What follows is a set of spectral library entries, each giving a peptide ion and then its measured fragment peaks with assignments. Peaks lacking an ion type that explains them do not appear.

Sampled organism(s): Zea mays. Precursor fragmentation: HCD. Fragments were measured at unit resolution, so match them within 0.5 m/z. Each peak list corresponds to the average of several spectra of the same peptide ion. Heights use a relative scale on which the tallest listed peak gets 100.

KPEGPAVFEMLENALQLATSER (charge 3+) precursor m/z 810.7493
175.3 21 y_1+
226.2 15 b_2+
304.3 8 y_2+
337.3 7 b_3-H2O+
355.3 9 b_3+
374.3 8 y_3-NH3+
391.3 24 y_3+
392.3 5 y_3+ iso1
478.5 10 b_9++
492.4 49 y_4+
493.3 12 y_4+ iso1
545.4 6 y_5-H2O+
563.4 77 y_5+
564.4 18 y_5+ iso1
580.4 9 b_6+
600.5 6 b_11++
651.5 6 a_7+
676.5 80 y_6+
677.5 22 y_6+ iso1
679.5 28 b_7+
680.5 10 b_7+ iso1
748.7 11 b_14-H2O++
757.7 41 b_14++
786.5 10 y_7-H2O+
787.6 19 y_7-NH3+
788.5 7 y_7-NH3+ iso1
804.5 100 y_7+
805.5 39 y_7+ iso1
826.6 12 b_8+
917.7 74 y_8+
918.6 28 y_8+ iso1
934.7 5 b_17++
955.6 38 b_9+
956.6 17 b_9+ iso1
988.6 25 y_9+
989.6 11 y_9+ iso1
1068.7 5 b_10-H2O+
1085.7 8 y_10-NH3+
1086.6 46 b_10+
1087.6 22 b_10+ iso1
1102.7 42 y_10+
1103.7 21 y_10+ iso1
1199.7 17 b_11+
1200.7 13 b_11+ iso1
1214.7 10 y_11-NH3+
1215.7 6 y_11-NH3+ iso1
1231.7 28 y_11+
1232.7 15 y_11+ iso1
1328.7 14 b_12+
1329.7 9 b_12+ iso1
1344.8 7 y_12+
1345.8 5 y_12+ iso1
1513.8 6 b_14+
How sure: 99%